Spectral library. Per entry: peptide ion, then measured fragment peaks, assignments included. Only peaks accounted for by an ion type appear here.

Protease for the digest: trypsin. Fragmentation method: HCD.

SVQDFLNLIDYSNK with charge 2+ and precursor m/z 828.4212
-----
[159.113,100] "a2+"
[187.108,28] "b2+"
[228.136,21] "internal VQ"
[244.093,60] "internal QD"
[261.156,39] "y2+"
[315.168,12] "b3+"
[341.220,11] "internal LNL"
[348.190,39] "y3+"
[391.162,16] "internal QDF"
[430.196,20] "b4+"
[456.249,11] "internal NLID"
[490.232,7] "internal VQDF"
[511.251,35] "y4+"
[559.260,9] "b5-H2O+"
[626.280,62] "y5+"
[726.358,13] "y12-H2O++"
[739.366,47] "y6+"
[852.447,24] "y7+"
[949.462,13] "y8-NH3+"
[966.498,58] "y8+"
[1079.585,46] "y9+"
[1226.653,30] "y10+"
[1341.682,34] "y11+"
[1452.715,18] "y12-NH3+"
-----
Match confidence: very high, 99%

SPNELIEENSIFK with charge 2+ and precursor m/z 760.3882
-----
[157.097,56] "a2+"
[167.082,4] "b2-H2O+"
[184.108,7] "internal PN-CO"
[185.092,33] "b2+"
[212.103,23] "internal PN"
[216.098,7] "internal NE-CO"
[226.083,8] "internal NE-H2O"
[243.134,5] "internal EL"
[244.093,20] "internal NE"
[276.172,3] "y2-H2O+"
[281.125,11] "b3-H2O+"
[282.109,12] "b3-NH3+"
[294.182,42] "y2+"
[299.136,16] "b3+"
[315.168,3] "internal NSI"
[331.126,4] "internal ENS"
[339.169,4] "internal NEL-H2O"
[341.147,29] "internal PNE"
[357.176,14] "internal NEL"
[400.183,17] "a4+"
[407.264,8] "y3+"
[410.165,11] "b4-H2O+"
[411.153,7] "b4-NH3+"
[428.179,63] "b4+"
[444.209,4] "internal ENSI"
[454.232,16] "internal PNEL"
[460.167,5] "internal EENS"
[470.263,3] "internal NELI"
[494.302,12] "y4+"
[513.270,18] "a5+"
[523.250,10] "b5-H2O+"
[524.239,8] "b5-NH3+"
[541.263,30] "b5+"
[567.315,4] "internal PNELI"
[608.343,20] "y5+"
[636.340,4] "b6-H2O+"
[654.347,8] "b6+"
[716.873,10] "y12++"
[719.374,3] "y6-H2O+"
[720.355,4] "y6-NH3+"
[737.385,28] "y6+"
[751.377,6] "precursor-H2O++"
[751.871,6] "precursor-NH3++"
[848.417,9] "y7-H2O+"
[849.409,5] "y7-NH3+"
[866.427,79] "y7+"
[912.427,5] "b8+"
[962.488,4] "y8-NH3+"
[979.511,100] "y8+"
[1026.476,3] "b9+"
[1092.595,58] "y9+"
[1095.499,4] "b10-H2O+"
[1204.622,4] "y10-NH3+"
[1221.637,32] "y10+"
[1335.686,30] "y11+"
-----
Match confidence: very high, 99%

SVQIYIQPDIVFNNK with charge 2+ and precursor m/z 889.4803
-----
[159.113,35] "a2+"
[187.108,24] "b2+"
[213.088,9] "internal PD"
[214.155,12] "internal QI-CO"
[228.136,7] "internal VQ"
[229.093,7] "internal NN"
[242.150,21] "internal QI"
[249.161,9] "internal IY-CO"
[261.156,16] "y2+"
[277.156,11] "internal IY"
[315.167,100] "b3+"
[326.170,8] "internal PDI"
[341.222,5] "internal VQI"
[375.203,10] "y3+"
[405.213,15] "internal QIY"
[425.240,11] "internal PDIV"
[428.252,35] "b4+"
[522.268,28] "y4+"
[573.311,7] "b5-H2O+"
[591.314,9] "b5+"
[621.335,18] "y5+"
[734.426,11] "y6+"
[929.478,5] "y8-NH3+"
[946.502,76] "y8+"
[1056.559,9] "y9-H2O+"
[1057.528,32] "y9-NH3+"
[1074.564,17] "y9+"
[1187.640,32] "y10+"
[1350.713,32] "y11+"
[1463.800,10] "y12+"
-----
Match confidence: very high, 99%

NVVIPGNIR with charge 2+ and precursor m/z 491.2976
-----
[112.088,2] "R-NH3 immonium"
[158.092,2] "y1-NH3+"
[175.119,16] "y1+"
[186.124,100] "a2+"
[197.093,2] "b2-NH3+"
[214.119,55] "b2+"
[269.125,2] "internal PGN"
[278.664,10] "y5++"
[288.202,2] "y2+"
[296.159,3] "b3-NH3+"
[313.188,32] "b3+"
[382.207,3] "internal IPGN"
[459.270,3] "y4+"
[539.295,10] "y5-NH3+"
[556.322,83] "y5+"
[669.406,40] "y6+"
[768.475,80] "y7+"
[789.457,2] "b8-H2O+"
-----
Match confidence: very high, 99%